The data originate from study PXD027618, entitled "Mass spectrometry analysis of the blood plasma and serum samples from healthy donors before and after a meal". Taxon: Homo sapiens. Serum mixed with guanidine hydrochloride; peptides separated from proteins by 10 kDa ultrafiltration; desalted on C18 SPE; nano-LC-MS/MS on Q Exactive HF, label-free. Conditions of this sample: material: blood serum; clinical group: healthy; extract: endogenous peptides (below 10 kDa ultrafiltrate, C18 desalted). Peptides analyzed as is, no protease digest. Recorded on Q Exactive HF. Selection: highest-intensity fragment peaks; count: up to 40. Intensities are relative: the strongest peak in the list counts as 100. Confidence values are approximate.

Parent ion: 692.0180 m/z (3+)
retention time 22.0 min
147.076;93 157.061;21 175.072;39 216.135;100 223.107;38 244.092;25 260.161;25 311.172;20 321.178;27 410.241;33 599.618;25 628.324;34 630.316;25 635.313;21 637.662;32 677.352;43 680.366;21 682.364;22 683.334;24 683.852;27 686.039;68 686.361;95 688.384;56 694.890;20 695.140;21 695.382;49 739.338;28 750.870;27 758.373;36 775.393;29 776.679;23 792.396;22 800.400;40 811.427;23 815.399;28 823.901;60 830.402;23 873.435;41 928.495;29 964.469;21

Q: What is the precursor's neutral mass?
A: Taking the proton mass 1.00728 off the m/z and then multiplying by 3 gives 2073.032 Da.

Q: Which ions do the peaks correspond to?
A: 147.076 [y1+]; 260.161 [y2+]; 800.400 [y6+]; 928.495 [y7+]; 758.373 [y12++]; 823.901 [y13++]; 873.435 [y14++]; 775.393 [b13++]; 815.399 [y13-NH3++]; 311.172 [b3-H2O+]; 410.241 [b4-H2O+]; 628.324 [b6-H2O+]; 830.402 [b14-H2O++]

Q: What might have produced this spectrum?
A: EAKVMSNEEKKFQQHIQ 99%

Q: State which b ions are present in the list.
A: b13.